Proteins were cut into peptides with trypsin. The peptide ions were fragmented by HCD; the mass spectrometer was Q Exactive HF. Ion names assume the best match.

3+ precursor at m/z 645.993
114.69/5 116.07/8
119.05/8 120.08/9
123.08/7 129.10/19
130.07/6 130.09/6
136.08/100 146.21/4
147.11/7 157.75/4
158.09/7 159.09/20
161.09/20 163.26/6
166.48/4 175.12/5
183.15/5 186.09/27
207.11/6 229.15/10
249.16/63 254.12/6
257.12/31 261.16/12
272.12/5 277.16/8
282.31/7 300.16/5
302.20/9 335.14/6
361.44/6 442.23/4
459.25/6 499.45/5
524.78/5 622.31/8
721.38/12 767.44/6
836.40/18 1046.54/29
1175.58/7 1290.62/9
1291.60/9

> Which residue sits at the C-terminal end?
The residue is arginine (R).

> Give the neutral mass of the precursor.
It is 1934.957 Da, since (m/z − 1.00728) × 3 gives that value.

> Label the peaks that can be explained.
y1 +R (175.12); y3 +HF (459.25); y4 +Y (622.31); y5 +V (721.38); y6 +D (836.40); y8 +PL (1046.54); y9 +E (1175.58); y10 +D (1290.62); b2 +YI (277.16); y1-NH3 (158.09); y3-NH3 (442.23); a2 (249.16); internal AN (186.09); internal ANA (257.12); internal AID (300.16); imm(F) (120.08); imm(Y) (136.08)

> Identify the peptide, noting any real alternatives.
YIANAIDEPLDVYHFR [high]

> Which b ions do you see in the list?
b2.